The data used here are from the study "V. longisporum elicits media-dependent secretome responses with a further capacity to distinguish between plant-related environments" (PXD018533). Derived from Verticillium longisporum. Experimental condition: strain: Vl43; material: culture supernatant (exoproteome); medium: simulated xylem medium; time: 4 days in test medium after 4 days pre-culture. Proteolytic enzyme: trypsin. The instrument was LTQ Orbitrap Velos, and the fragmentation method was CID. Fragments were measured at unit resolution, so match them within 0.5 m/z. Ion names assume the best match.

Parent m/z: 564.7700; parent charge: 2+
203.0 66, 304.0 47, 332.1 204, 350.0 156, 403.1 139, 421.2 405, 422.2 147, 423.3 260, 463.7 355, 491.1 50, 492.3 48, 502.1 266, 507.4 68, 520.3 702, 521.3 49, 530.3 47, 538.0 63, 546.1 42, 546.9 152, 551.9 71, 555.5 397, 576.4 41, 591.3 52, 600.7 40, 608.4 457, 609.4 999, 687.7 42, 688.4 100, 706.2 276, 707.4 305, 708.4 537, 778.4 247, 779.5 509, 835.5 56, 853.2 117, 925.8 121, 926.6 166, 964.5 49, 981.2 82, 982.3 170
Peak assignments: 203.0 [b2], 332.1 [b3-H2O], 350.0 [b3], 403.1 [b4-H2O], 421.2 [b4], 422.2 [b4+i], 423.3 [y3], 463.7 [y7(2+)], 502.1 [b5-H2O], 507.4 [y8(2+)], 520.3 [b5], 521.3 [b5+i], 555.5 [prec-H2O(2+)], 591.3 [y4-H2O], 609.4 [y4], 688.4 [b6-H2O], 706.2 [b6], 708.4 [y5], 779.5 [y6], 835.5 [b7-H2O], 853.2 [b7], 926.6 [y7], 964.5 [b8-H2O], 982.3 [b8]
Best match: DSFAVWFQ[Deamidated]K (confident, 99%)
Chemical formula: C55H73N11O15; Calculated mass: 1127.5288 Da; Error: -2.9 ppm; Measured neutral mass: 1127.525 Da